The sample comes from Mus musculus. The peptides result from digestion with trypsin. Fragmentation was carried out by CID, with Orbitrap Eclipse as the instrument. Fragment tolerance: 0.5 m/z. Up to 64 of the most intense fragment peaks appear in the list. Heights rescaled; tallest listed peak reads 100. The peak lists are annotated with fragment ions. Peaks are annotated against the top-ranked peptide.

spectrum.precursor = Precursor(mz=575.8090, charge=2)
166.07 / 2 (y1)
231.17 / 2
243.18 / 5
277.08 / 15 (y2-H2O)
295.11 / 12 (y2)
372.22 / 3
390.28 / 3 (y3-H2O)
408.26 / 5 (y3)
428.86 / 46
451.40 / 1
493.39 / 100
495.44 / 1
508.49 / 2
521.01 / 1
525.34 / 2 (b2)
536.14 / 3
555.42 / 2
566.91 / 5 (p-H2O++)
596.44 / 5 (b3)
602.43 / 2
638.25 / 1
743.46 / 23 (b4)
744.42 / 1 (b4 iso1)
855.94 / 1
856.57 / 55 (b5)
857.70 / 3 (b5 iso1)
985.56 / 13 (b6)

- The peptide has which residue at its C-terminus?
  That is phenylalanine (F).

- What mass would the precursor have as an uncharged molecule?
  (m/z − 1.00728) × 2 = 1149.603 Da.

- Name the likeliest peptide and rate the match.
  [+304.2071]-GYAFIEF - confident

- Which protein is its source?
  Nucleolin (Ncl, P09405), residues 525 to 531.

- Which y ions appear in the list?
  y1, y2 and y3.

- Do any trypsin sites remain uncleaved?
  Zero.

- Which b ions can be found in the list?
  b2, b3, b4, b5 and b6.